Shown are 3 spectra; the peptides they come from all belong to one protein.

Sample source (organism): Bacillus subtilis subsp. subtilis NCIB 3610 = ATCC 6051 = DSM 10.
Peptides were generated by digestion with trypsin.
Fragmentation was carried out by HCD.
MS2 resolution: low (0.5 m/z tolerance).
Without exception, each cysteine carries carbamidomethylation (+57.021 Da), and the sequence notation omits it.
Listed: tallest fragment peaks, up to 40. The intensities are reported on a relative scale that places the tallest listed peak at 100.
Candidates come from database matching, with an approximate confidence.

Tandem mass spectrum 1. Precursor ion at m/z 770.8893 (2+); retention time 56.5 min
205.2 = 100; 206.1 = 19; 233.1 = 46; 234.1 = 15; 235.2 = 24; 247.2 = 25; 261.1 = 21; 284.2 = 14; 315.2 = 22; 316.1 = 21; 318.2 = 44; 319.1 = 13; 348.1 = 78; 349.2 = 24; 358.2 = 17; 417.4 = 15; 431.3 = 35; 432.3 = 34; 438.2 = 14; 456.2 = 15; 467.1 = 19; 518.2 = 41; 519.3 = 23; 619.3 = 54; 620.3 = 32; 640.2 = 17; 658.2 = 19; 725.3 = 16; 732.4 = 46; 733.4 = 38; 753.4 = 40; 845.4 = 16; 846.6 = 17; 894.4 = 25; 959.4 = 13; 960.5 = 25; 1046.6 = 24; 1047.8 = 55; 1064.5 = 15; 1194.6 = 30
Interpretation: TMDFSNLLTSLGNK
Probability correct: 0.99
Annotated peaks:
205.2 → a2+
348.1 → b3+
619.3 → y6+
233.1 → b2+
732.4 → y7+
318.2 → y3+
518.2 → y5+
431.3 → y4+
894.4 → a8+
1046.6 → y10+
261.1 → y2+
467.1 → a4+
845.4 → y8+
959.4 → y9+

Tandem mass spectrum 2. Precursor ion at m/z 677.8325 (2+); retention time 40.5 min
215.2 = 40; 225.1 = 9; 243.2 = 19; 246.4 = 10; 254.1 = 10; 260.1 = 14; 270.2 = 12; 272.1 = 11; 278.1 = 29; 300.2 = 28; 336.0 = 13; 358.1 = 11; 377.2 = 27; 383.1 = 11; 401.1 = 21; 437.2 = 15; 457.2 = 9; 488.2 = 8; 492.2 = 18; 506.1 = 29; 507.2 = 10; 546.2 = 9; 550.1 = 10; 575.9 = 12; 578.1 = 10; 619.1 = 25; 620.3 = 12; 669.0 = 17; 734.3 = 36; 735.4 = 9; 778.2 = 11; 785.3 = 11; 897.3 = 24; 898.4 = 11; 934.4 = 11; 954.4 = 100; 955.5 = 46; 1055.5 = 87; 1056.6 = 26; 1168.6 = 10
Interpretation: GELTGYDIEVMK
Probability correct: 0.99
Annotated peaks:
954.4 → y8+
1055.5 → y9+
955.5 → y8+ 13C
734.3 → y6+
506.1 → y4+
278.1 → y2+
300.2 → b3+
377.2 → y3+
1056.6 → y9+ 13C
619.1 → y5+
897.3 → y7+
401.1 → b4+
669.0 → precursor-H2O++
260.1 → y2-H2O+
620.3 → y5+ 13C
898.4 → y7+ 13C
272.1 → a3+
383.1 → b4-H2O+
1168.6 → y10+
507.2 → y4+ 13C
735.4 → y6+ 13C
488.2 → y4-H2O+

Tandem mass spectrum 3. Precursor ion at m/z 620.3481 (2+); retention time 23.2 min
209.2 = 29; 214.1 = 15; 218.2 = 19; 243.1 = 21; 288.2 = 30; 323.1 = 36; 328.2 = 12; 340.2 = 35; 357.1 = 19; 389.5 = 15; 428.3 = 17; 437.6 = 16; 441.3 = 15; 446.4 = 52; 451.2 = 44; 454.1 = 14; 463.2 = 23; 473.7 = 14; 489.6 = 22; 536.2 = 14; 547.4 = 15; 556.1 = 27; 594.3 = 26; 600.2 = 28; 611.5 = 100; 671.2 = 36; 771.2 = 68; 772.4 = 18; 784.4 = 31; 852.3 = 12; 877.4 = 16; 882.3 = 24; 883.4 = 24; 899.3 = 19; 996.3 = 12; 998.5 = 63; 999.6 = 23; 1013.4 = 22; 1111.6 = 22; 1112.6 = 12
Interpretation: KIDVIAHNMAK
Probability correct: 0.99
Annotated peaks:
611.5 → precursor-H2O++
998.5 → y9+
446.4 → b8++
671.2 → y6+
340.2 → b3-NH3+
784.4 → y7+
600.2 → y5+
883.4 → y8+
999.6 → y9+ 13C
463.2 → y4+
1111.6 → y10+
218.2 → y2+
357.1 → b3+
428.3 → a4+
547.4 → b10++ or y10-H2O++
214.1 → a2+
1112.6 → y10+ 13C

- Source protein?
  L-cystine-binding protein TcyJ (tcyJ, O34406).

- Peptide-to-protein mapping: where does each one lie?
  GELTGYDIEVMK (53-64), TMDFSNLLTSLGNK (79-92), KIDVIAHNMAK (93-103).

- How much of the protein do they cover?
  They cover 37 of 269 residues (14%).